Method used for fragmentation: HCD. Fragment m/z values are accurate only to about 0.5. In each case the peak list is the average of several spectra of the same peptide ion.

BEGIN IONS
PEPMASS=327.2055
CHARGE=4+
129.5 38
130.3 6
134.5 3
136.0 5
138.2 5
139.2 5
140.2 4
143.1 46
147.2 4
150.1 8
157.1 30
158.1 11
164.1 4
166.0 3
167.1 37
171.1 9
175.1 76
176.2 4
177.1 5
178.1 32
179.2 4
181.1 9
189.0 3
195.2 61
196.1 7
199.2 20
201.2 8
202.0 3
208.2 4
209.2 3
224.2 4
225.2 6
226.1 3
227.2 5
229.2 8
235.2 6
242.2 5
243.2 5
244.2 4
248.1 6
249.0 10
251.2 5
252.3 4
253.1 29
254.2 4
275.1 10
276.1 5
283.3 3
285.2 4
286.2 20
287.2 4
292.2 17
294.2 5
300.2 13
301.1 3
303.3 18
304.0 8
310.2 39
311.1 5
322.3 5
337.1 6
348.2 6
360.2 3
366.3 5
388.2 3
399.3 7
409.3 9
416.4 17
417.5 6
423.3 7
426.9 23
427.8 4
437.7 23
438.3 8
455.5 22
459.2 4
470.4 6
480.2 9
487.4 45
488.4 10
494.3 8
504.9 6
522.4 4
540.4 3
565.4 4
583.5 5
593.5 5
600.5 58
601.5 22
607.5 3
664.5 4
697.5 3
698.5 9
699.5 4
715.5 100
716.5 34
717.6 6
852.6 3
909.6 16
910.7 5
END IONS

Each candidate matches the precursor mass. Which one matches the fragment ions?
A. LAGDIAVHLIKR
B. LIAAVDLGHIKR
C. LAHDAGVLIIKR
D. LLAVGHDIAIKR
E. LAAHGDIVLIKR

Answer: D

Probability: 99%
Peak annotations: y(1) +R (175.1), y(2) +K (303.3), y(3) +I (416.4), y(4) +A (487.4), y(5) +I (600.5), y(6) +D (715.5), y(7) +H (852.6), y(7)(2+) (426.9), y(8) +G (909.6), y(8)(2+) (455.5), y(9)(2+) +V (504.9), y(10)(2+) +A (540.4), b(2) +LL (227.2), y(1)-H2O (157.1), y(2)-NH3 (286.2), y(3)-NH3 (399.3), y(4)-NH3 (470.4), y(6)-NH3 (698.5), a(2) (199.2), y(3) isotope (417.5), y(4) isotope (488.4), y(5) isotope (601.5), y(6)-NH3 isotope (699.5), y(6) isotope (716.5), y(8) isotope (910.7)